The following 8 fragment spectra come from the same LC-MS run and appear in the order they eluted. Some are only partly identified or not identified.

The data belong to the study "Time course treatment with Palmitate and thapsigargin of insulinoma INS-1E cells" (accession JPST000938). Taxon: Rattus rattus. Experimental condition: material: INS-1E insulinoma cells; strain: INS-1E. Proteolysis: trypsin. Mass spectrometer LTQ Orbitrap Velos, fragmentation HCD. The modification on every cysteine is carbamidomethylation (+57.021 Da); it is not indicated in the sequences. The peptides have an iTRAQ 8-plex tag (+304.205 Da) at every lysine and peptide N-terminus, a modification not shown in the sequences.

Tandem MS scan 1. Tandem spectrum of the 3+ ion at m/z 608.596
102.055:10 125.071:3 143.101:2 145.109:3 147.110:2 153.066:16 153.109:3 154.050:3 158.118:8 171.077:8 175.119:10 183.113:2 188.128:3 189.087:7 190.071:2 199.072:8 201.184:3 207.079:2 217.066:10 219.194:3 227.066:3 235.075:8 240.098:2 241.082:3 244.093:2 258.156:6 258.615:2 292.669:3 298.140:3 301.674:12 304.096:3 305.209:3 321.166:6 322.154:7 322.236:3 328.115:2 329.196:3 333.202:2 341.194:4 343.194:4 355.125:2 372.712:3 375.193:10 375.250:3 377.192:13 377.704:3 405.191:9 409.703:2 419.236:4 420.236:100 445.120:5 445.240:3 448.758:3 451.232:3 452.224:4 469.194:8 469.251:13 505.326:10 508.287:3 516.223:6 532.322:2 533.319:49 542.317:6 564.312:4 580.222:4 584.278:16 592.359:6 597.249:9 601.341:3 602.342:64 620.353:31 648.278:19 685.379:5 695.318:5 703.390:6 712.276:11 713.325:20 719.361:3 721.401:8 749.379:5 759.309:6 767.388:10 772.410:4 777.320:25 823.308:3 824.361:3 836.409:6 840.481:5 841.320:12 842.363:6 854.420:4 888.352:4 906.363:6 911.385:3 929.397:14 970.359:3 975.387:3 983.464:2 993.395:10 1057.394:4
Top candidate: DLSM(+15.99)SEEDQMM(+31.99)R [45%]; alternatively DLSM(+15.99)SEEDQM(+31.99)MR [45%]
Annotated peaks for the first candidate:
mz,ion
420.236,b1
602.342,b3-H2O
533.319,b2
620.353,b3
841.320,y6
712.276,y5
767.388,b4
102.055,Imm-E
175.119,y1
217.066,internal SM(+15.99)-H2O
505.326,a2
597.249,y4
469.194,y3
235.075,internal SM(+15.99)
703.390,b4-CH4SO
592.359,a3
836.409,b5-H2O
749.379,b4-H2O
854.420,b5
580.222,y4-NH3
1057.394,y8
305.209,whole tag
823.308,y6-H2O
970.359,y7
244.093,internal DQ
983.464,b6
207.079,internal SM(+15.99)-CO

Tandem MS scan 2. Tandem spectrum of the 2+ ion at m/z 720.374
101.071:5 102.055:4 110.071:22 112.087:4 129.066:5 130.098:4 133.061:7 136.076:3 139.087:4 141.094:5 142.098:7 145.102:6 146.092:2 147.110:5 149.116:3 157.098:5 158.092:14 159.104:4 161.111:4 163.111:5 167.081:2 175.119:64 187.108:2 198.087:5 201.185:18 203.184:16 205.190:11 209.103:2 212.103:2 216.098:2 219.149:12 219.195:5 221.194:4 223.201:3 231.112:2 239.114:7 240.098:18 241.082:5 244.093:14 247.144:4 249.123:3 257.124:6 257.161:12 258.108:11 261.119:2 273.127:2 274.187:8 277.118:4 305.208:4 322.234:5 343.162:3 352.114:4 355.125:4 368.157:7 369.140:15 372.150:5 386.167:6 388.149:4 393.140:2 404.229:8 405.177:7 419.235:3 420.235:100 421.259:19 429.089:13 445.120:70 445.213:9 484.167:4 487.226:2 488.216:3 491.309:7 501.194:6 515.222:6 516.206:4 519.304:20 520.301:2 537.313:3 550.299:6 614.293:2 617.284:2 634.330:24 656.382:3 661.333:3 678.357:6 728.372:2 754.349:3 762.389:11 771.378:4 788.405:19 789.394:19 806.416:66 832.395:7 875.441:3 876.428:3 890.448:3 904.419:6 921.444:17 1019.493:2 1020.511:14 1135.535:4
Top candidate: DVN(+0.98)QQEFVR [99%]
Annotated peaks:
mz,ion
420.235,b1
806.416,y6
175.119,y1
634.330,b3
519.304,b2
788.405,y6-H2O
789.394,y6-NH3
421.259,y3
240.098,internal QE-H2O
921.444,y7
158.092,y1-NH3
244.093,internal N(+0.98)Q
1020.511,y8
219.149,internal FV-CO
257.161,y2-NH3
258.108,internal QE
762.389,b4
404.229,y3-NH3
274.187,y2
405.177,internal QEF
491.309,a2
368.157,internal QQE-H2O
904.419,y7-NH3
678.357,y5
550.299,y4
386.167,internal QQE
501.194,internal N(+0.98)QQE
257.124,internal QQ
372.150,internal N(+0.98)QQ
101.071,Imm-Q
247.144,internal FV
277.118,internal EF
112.087,Imm-R-NH3
102.055,Imm-E
305.208,whole tag
890.448,b5
249.123,internal EF-CO
661.333,y5-NH3
343.162,internal VN(+0.98)Q
520.301,b2 13C
216.098,internal N(+0.98)Q-CO
1019.493,b6

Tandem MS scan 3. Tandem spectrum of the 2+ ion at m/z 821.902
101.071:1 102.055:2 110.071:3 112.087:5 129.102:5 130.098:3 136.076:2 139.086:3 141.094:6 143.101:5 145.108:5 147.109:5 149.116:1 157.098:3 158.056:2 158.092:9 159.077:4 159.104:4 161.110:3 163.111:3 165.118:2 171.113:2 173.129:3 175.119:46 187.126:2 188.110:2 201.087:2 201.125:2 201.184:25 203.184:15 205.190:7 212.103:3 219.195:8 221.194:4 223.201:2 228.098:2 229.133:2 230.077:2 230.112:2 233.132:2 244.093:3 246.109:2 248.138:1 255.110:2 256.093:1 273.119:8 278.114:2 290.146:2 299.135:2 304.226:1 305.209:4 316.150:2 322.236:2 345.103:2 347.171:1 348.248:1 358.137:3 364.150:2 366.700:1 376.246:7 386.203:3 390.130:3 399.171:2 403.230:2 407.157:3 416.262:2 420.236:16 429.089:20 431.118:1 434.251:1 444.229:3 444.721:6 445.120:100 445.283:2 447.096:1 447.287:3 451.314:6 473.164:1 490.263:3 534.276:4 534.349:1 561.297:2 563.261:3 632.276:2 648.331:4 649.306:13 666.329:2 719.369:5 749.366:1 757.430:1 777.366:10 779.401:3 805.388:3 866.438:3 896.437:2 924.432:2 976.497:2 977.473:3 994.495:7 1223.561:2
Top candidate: DNN(+0.98)QFASASLDR [95%]
Annotated peaks:
mz,ion
175.119,y1
420.236,b1
649.306,b3
777.366,b4
158.092,y1-NH3
273.119,y2-NH3
994.495,y9
719.369,y7
112.087,Imm-R-NH3
648.331,y6
534.276,b2
305.209,whole tag
866.438,y8
490.263,y4
358.137,internal NN(+0.98)Q
977.473,b6-H2O
212.103,internal ASA-H2O
386.203,y3-NH3
228.098,internal SAS-H2O
924.432,b5
561.297,y5
896.437,a5
246.109,internal SAS
632.276,b3-NH3
290.146,y2
316.150,y6-NH3++
1223.561,y11
403.230,y3
230.112,internal ASA
976.497,y9-H2O
347.171,internal QFA
101.071,Imm-Q
749.366,a4

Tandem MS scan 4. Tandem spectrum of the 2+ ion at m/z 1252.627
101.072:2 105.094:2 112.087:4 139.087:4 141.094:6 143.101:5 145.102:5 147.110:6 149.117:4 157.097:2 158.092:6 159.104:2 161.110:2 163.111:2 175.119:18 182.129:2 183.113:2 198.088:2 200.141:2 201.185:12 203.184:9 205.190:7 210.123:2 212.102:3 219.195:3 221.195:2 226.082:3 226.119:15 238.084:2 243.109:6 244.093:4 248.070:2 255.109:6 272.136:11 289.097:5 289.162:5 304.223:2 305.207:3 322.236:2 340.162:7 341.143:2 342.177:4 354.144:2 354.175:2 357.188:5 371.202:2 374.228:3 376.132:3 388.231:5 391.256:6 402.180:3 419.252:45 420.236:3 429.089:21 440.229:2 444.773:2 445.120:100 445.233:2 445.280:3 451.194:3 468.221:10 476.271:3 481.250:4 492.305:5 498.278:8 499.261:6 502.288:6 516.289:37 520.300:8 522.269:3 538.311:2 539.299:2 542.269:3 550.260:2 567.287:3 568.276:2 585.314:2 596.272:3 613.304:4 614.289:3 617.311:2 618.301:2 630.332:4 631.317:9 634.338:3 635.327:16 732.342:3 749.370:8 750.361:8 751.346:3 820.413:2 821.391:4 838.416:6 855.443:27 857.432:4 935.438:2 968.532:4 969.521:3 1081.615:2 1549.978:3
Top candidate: NTN(+0.98)DANSCQIIIPQNQVNR [85%]
Annotated peaks:
mz,ion
419.252,b1
516.289,y4
855.443,y7
175.119,y1
635.327,b3
272.136,y2-NH3
468.221,internal PQNQ
750.361,b4
498.278,y4-H2O
520.300,b2
340.162,internal PQN
158.092,y1-NH3
391.256,a1
499.261,y4-NH3
838.416,y7-NH3
502.288,b2-H2O
289.162,y2
388.231,y3
492.305,a2
821.391,b5
968.532,y8
613.304,y5-NH3
112.087,Imm-R-NH3
630.332,y5
342.177,internal NQV
969.521,y8 13C
305.207,whole tag
376.132,internal SCQ
567.287,internal PQNQV
402.180,internal CQI
732.342,b4-H2O
371.202,y3-NH3
617.311,b3-H2O
935.438,b6
618.301,b3-NH3
1081.615,y9
101.072,Imm-Q

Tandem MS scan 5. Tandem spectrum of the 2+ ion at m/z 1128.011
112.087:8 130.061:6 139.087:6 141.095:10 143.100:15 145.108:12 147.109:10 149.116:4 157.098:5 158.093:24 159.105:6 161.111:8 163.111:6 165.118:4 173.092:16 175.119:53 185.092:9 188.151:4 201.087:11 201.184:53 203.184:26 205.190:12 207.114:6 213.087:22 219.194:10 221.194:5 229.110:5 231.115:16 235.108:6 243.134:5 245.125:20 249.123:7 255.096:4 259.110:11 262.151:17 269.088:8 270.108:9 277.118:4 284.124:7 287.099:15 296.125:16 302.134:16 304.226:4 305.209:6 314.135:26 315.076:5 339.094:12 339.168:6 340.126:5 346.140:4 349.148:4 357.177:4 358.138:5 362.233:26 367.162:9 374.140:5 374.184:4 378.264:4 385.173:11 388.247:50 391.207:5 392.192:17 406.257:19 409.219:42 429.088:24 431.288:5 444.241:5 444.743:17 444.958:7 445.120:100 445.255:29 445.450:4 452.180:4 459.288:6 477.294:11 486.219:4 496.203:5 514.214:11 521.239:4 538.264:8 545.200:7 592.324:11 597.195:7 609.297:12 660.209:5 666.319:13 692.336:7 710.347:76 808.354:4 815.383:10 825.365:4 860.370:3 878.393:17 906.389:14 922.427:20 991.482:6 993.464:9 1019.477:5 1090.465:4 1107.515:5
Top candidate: TADD(-18.01)GCLENAPDTAEFSR [80%]
Annotated peaks:
mz,ion
710.347,y6
175.119,y1
409.219,y3
314.135,internal PDT
158.093,y1-NH3
245.125,y2-NH3
922.427,y8
406.257,b1
392.192,y3-NH3
878.393,a6
262.151,y2
302.134,internal TAE
296.125,internal PDT-H2O
906.389,b6
666.319,y12-H2O++
609.297,y5
385.173,internal APDT
592.324,b3
514.214,internal PDTAE
477.294,b2
993.464,y9
112.087,Imm-R-NH3
538.264,y4
692.336,y6-H2O
284.124,internal APD
339.168,internal LEN-H2O
991.482,a7
305.209,whole tag
459.288,b2-H2O
315.076,internal D(-18.01)GC
391.207,y3-H2O
1107.515,y10
1019.477,b7
808.354,y7-NH3
357.177,internal LEN
521.239,y4-NH3
378.264,a1
825.365,y7

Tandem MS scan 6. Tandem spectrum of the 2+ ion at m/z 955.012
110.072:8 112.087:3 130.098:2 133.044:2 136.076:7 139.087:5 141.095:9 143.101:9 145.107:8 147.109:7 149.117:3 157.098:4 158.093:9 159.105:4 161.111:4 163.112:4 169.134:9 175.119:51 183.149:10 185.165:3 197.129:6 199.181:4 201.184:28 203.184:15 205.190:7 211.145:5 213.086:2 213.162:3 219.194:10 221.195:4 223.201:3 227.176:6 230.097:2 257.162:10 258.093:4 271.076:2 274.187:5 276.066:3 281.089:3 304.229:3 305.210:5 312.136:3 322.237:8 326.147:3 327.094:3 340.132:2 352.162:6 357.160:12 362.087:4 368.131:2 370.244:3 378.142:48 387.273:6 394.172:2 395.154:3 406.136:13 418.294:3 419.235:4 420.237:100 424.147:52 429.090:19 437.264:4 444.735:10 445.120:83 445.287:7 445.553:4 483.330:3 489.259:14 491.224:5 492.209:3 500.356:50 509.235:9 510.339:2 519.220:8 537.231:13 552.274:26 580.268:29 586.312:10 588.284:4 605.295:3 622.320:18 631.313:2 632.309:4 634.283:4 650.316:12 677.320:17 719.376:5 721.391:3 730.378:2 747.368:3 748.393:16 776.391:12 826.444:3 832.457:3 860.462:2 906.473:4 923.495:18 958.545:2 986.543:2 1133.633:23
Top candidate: DCPVPLPGD(-18.01)GDLLVR [45%]; alternatively DCPVPLPGDGD(-18.01)LLVR [45%]
Annotated peaks for the first candidate:
mz,ion
420.237,b1
424.147,internal PGD(-18.01)GD
175.119,y1
500.356,y4
580.268,b2
552.274,a2
1133.633,y11
923.495,y9
677.320,b3
748.393,a4
537.231,internal PGD(-18.01)GDL
776.391,b4
357.160,internal CPV
257.162,y2-NH3
158.093,y1-NH3
387.273,y3
274.187,y2
305.210,whole tag
906.473,y9-NH3
370.244,y3-NH3
826.444,y8
483.330,y4-NH3
112.087,Imm-R-NH3
327.094,internal GD(-18.01)GD
133.044,Imm-C(cam)

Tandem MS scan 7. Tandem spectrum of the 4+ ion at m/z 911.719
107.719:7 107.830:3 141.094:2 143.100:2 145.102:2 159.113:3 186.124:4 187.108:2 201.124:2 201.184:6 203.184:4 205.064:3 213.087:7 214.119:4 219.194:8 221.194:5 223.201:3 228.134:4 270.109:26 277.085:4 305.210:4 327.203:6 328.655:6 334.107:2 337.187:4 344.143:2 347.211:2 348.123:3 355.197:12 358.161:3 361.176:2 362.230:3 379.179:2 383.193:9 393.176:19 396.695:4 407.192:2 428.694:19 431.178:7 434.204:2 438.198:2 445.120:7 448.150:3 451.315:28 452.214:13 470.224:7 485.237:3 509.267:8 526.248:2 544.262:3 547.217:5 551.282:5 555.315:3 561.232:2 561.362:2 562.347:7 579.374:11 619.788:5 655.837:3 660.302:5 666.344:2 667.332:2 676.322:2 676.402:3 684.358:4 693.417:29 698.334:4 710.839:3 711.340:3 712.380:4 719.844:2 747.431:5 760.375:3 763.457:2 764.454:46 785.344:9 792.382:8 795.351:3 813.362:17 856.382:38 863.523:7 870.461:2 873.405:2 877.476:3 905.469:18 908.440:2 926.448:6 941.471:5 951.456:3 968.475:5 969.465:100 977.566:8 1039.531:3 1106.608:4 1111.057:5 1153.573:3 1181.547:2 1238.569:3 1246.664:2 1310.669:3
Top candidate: GMM(+31.99)EALPDGLSVEDILNVLGM(+15.99)ENVANQK [45%]; alternatively GM(+31.99)MEALPDGLSVEDILNVLGM(+15.99)ENVANQK [40%]
Annotated peaks for the first candidate:
mz,ion
969.465,b6
764.454,y4
856.382,b5
693.417,y3
451.315,y1
270.109,internal PDG
579.374,y2
383.193,internal LPDG
785.344,b4
977.566,y6
863.523,y5
470.224,internal PDGLS
562.347,y2-NH3
213.087,internal PD
431.178,internal SVED
327.203,internal LNV
747.431,y4-NH3
941.471,a6
228.134,internal LN
1106.608,y7
305.210,whole tag
712.380,y10++
277.085,internal M(+15.99)E
214.119,internal NV
186.124,internal NV-CO
1238.569,b9
1310.669,y9
358.161,internal EDI
951.456,b6-H2O
655.837,y9++
205.064,internal GM(+15.99)
159.113,internal SV-CO
448.150,internal GM(+15.99)EN
362.230,b1
334.107,internal GM(+15.99)E
187.108,internal SV
561.362,y2-H2O
344.143,internal VED
1181.547,b8
201.124,internal LS
1246.664,y9-CH4SO
347.211,y3++

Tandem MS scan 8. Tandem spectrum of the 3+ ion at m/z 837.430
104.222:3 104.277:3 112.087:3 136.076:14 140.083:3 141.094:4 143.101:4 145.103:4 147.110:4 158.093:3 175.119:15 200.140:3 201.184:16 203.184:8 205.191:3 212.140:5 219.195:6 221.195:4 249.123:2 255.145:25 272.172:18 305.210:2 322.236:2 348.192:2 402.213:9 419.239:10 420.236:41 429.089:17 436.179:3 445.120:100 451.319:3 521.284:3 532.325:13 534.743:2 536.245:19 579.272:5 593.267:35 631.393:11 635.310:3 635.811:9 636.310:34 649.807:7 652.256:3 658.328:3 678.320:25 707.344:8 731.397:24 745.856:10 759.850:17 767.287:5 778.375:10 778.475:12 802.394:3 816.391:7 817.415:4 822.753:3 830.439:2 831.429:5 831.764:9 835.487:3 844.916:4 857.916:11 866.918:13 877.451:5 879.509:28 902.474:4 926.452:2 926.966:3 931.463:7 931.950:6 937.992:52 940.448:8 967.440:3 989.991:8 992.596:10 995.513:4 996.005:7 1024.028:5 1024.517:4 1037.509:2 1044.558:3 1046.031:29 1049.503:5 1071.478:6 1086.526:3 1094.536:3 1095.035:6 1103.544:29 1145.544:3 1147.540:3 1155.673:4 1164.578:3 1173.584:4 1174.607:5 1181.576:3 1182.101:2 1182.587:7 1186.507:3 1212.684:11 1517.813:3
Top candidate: DTDAAVGDNIGYITFVLFPR, carrying a sodium ion in place of a proton (+21.982 Da) at an undetermined site [90%]
Annotated peaks:
mz,ion
937.992,y17++
420.236,b1
636.310,b3
1046.031,y19++
879.509,y7
255.145,y2-NH3
272.172,y2
175.119,y1
136.076,Imm-Y
532.325,y4
778.475,y6
631.393,y5
1212.684,y10
419.239,y3
992.596,y8
778.375,b5
831.764,precursor-NH3+++
402.213,y3-NH3
707.344,b4
996.005,y18++ 13C
1071.478,b8
831.429,precursor-H2O+++
877.451,b6
1155.673,y9
902.474,y16++
817.415,y14++
995.513,y18++
521.284,b2
112.087,Imm-R-NH3
158.093,y1-NH3
1037.509,y19-NH3++
348.192,internal TFV
305.210,whole tag
249.123,internal TF